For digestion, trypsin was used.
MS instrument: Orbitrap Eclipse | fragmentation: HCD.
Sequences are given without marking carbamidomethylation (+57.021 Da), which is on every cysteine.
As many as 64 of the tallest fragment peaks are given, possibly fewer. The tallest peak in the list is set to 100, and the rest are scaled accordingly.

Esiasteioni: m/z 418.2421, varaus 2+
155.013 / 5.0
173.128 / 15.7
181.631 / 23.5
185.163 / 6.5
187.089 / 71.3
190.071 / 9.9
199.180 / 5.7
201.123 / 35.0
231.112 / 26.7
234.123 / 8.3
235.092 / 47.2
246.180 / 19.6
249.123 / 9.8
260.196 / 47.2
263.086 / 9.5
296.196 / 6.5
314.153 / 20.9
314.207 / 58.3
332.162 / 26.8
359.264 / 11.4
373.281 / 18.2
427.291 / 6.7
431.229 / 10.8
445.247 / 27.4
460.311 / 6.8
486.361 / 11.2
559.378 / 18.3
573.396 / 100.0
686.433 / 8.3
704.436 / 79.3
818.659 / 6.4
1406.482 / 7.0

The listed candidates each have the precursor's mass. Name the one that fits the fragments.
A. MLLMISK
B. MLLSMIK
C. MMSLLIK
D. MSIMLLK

C
Series b and y, matched ions: 1 for A, 3 for B, 6 for C and 4 for D.

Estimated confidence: 0.99
Matched peaks: 173.128 = internal-SL-CO, 201.123 = internal-SL, 235.092 = a2, 260.196 = y2, 263.086 = b2, 296.196 = internal-SLL-H2O, 314.153 = internal-MSL-H2O, 314.207 = internal-SLL, 332.162 = internal-MSL, 373.281 = y3, 427.291 = internal-SLLI, 445.247 = internal-MSLL, 486.361 = y4, 573.396 = y5, 686.433 = y6-H2O, 704.436 = y6